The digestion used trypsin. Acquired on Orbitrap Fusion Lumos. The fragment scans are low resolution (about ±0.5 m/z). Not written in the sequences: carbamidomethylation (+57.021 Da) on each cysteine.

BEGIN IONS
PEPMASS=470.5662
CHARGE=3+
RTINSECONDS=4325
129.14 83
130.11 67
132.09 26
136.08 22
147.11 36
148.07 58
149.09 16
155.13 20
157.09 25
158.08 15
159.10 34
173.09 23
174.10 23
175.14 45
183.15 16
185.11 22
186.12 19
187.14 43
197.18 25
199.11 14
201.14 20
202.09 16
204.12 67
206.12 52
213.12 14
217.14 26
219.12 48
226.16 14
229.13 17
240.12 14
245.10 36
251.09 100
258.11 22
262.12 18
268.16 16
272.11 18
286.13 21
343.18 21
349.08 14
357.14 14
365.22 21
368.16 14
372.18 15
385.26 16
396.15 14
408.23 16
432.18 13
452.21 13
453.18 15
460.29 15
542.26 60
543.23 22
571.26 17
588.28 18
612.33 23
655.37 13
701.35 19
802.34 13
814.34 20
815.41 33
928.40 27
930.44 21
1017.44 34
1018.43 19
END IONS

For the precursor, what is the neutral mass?
Take the m/z, subtract 1.00728, multiply what remains by 3, and you get 1408.677 Da.

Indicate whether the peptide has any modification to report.
No, there is none to report.

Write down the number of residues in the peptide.
A total of 12 residues.

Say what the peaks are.
129.14,y1-H2O
147.11,y1
204.12,y2
251.09,a2
365.22,a3
408.23,y7²⁺
432.18,y4
571.26,y5-NH3
588.28,y5
701.35,y6
815.41,y7
930.44,y8
1017.44,y9
1018.43,y9 isotope

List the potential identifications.
MFNSDNLRLDGK
Probability correct: 99%

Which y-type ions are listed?
y1, y2, y4, y5, y6, y7, y8 and y9.

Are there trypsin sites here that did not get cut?
1, after R8.

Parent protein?
7alpha-hydroxysteroid dehydrogenase (hdhA, P0AET9), residues 1 to 12.

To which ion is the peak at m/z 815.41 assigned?
What appears at m/z 815.41 is y7, namely the last 7 residues (NLRLDGK), charge 1+.